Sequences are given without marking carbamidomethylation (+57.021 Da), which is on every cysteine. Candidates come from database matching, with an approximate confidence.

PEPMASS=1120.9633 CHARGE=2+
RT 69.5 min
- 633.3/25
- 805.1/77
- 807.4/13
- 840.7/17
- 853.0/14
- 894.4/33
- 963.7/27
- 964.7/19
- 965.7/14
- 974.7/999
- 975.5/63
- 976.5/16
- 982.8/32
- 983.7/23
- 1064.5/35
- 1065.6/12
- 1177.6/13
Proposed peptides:
1. DDESDAPCSSLGLSSSGSGDAAR (0.90)
Modifications: only the fixed ones
Monoisotopic mass: 2239.9135 Da
Share of listed intensity explained: 12%
Backbone bonds with an ion: 4 of 22
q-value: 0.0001
Organism: Homo sapiens
Order taken from the database: D1-A6, P7-L11, G12-L13, S15-R23
Annotated peaks: 805.1 is y17^2 | 1064.5 is y12 | 894.4 is y10 | 807.4 is y9 | 1065.6 is y12+i

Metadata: The sample originates from Homo sapiens. Experimental condition: strain: HEK293 Flp-In T-REx; material: centrosome-nucleus complexes; extract: streptavidin pull-down (BioID). Enzymatic digestion was performed using trypsin. Instrument used: Orbitrap Fusion. Fragmentation used: CID. Expect fragment mass errors of up to 0.5 m/z.